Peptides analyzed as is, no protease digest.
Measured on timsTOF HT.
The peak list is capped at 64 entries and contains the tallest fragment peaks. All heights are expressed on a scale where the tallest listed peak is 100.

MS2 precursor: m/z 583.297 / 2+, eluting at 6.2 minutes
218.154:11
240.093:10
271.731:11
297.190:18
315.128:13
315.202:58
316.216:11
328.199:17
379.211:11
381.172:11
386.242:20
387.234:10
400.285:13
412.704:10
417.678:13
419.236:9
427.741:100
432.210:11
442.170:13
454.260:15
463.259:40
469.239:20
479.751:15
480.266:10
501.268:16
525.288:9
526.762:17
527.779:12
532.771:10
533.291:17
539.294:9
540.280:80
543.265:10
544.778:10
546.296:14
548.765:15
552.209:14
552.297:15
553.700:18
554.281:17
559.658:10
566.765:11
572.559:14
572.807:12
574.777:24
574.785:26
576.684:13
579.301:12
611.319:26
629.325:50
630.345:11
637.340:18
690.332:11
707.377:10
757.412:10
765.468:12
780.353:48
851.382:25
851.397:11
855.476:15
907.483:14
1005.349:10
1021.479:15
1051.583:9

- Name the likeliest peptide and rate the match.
  [-17.0265]-QEAPKQDAPAK (prob. 99%)

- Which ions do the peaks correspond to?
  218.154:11 [unknown]
240.093:10 [unknown]
271.731:11 [unknown]
297.190:18 [y3-18]
315.128:13 [int(QDA)]
315.202:58 [y3]
316.216:11 [unknown]
328.199:17 [unknown]
379.211:11 [y7^2]
381.172:11 [unknown]
386.242:20 [y4]
387.234:10 [unknown]
400.285:13 [unknown]
412.704:10 [unknown]
417.678:13 [unknown]
419.236:9 [unknown]
427.741:100 [y8^2]
432.210:11 [unknown]
442.170:13 [unknown]
454.260:15 [y9-18^2]
463.259:40 [y9^2]
469.239:20 [int(PKQD)]
479.751:15 [unknown]
480.266:10 [unknown]
501.268:16 [y5]
525.288:9 [unknown]
526.762:17 [unknown]
527.779:12 [y10^2]
532.771:10 [unknown]
533.291:17 [unknown]
539.294:9 [unknown]
540.280:80 [int(PKQDA)]
543.265:10 [unknown]
544.778:10 [unknown]
546.296:14 [unknown]
548.765:15 [unknown]
552.209:14 [unknown]
552.297:15 [unknown]
553.700:18 [unknown]
554.281:17 [unknown]
559.658:10 [unknown]
566.765:11 [unknown]
572.559:14 [unknown]
572.807:12 [unknown]
574.777:24 [unknown]
574.785:26 [parent-17^2]
576.684:13 [unknown]
579.301:12 [unknown]
611.319:26 [y6-18]
629.325:50 [y6]
630.345:11 [unknown]
637.340:18 [unknown]
690.332:11 [unknown]
707.377:10 [unknown]
757.412:10 [y7]
765.468:12 [unknown]
780.353:48 [b7]
851.382:25 [unknown]
851.397:11 [b8]
855.476:15 [unknown]
907.483:14 [unknown]
1005.349:10 [unknown]
1021.479:15 [unknown]
1051.583:9 [unknown]

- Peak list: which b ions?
  b7 and b8.

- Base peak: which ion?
  The identity of the m/z 427.741 peak is y8^2: the last 8 residues (PKQDAPAK), charge 2+.

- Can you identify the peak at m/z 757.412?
  m/z 757.412 corresponds to y7, i.e. the last 7 residues (KQDAPAK), charge 1+.

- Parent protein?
  Ribosome-binding protein 1 (Rrbp1, Q99PL5), residues 819 to 829.